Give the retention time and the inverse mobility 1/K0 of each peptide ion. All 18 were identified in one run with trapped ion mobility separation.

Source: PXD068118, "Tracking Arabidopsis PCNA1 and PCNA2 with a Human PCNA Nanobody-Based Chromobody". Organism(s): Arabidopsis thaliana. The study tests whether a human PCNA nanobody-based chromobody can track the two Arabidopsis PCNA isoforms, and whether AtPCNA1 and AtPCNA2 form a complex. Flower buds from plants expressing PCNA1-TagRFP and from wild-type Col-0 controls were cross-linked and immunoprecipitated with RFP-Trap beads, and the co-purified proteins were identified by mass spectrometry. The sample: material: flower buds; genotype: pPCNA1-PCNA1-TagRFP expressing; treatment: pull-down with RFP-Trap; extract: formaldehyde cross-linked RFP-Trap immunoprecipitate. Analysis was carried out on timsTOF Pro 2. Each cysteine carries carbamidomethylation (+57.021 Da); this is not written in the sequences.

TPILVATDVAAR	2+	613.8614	42.0	0.920
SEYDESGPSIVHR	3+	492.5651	17.7	0.806
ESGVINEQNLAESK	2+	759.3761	22.5	0.999
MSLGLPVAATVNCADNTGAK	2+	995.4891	57.1	1.162
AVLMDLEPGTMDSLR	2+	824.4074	62.5	1.058
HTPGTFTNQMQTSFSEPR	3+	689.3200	33.4	0.883
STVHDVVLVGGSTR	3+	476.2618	24.9	0.782
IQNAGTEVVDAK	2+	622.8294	16.1	0.923
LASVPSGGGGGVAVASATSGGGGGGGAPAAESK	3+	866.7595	27.6	1.086
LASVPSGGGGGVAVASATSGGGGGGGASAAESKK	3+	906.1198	22.9	1.142
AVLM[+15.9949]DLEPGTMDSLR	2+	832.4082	54.3	1.064
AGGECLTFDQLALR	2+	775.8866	58.0	0.978
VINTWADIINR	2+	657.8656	57.7	0.941
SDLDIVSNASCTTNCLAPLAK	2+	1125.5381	57.6	1.206
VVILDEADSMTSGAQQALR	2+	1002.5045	59.4	1.123
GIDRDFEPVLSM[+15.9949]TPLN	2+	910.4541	61.1	1.072
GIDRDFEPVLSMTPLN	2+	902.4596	70.2	1.065
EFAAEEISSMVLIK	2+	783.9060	71.5	1.027